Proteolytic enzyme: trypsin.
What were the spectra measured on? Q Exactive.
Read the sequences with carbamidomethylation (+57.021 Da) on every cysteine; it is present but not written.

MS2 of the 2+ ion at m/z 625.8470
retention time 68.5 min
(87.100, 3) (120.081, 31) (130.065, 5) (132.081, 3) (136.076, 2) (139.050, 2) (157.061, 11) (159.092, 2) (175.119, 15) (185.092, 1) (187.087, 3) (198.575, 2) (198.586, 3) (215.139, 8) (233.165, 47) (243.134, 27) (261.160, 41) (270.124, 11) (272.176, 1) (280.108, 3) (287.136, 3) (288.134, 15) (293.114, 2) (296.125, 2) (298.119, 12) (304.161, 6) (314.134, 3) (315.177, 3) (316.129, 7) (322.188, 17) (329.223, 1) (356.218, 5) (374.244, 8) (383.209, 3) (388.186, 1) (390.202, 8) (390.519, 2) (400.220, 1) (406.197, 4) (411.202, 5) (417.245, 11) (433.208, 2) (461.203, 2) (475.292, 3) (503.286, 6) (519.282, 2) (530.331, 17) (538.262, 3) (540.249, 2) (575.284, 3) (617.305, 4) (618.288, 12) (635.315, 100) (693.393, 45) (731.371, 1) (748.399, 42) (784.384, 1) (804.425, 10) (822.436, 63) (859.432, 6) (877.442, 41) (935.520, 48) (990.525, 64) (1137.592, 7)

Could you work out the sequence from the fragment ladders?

Neutral mass 1249.679 Da (precursor m/z 625.8470, 2+).

y-ion series, C-terminus onward, starting at 19.018 (water plus a proton):
y1 175.119: +156.101 = R
y2 322.188: +147.069 = F
y4 538.262: +216.074 = possibly D + T, or E + S
y5 635.315: +97.053 = P
y6 748.399: +113.084 = L/I
y7 877.442: +129.043 = E
y8 990.525: +113.083 = L/I
y9 1137.592: +147.067 = F
From the last y ion up to MH+: 113.09 = L/I

Series: b; read from: N-terminus; start: a proton (1.007):
b2 261.160: +260.153 = possibly F + L/I
b3 374.244: +113.084 = L/I
b4 503.286: +129.042 = E

So far the sequence reads LFLELP<gap 216.074>FR, with masses in place of the unread parts. Each L may be isoleucine.

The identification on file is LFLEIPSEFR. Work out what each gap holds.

SE weighs 216.075, for the gap of 216.074.
Peptide mass: 1249.671 Da (calculated).

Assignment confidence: 90%
Ion assignments: 175.12 y1 +R, 322.19 y2 +F, 538.26 y4 +SE, 635.32 y5 +P, 748.40 y6 +I, 877.44 y7 +E, 990.53 y8 +L, 1137.59 y9 +F, 261.16 b2 +LF, 374.24 b3 +L, 503.29 b4 +E, 617.31 y5-H2O, 618.29 y5-NH3, 731.37 y6-NH3, 859.43 y7-H2O, 233.17 a2, 475.29 a4, 185.09 int. PS, 215.14 int. LE-CO, 243.13 int. LE, 296.13 int. PSE-H2O, 314.13 int. PSE, 356.22 int. LEI, 390.20 int. FLE, 461.20 int. PSEF, 120.08 imm. F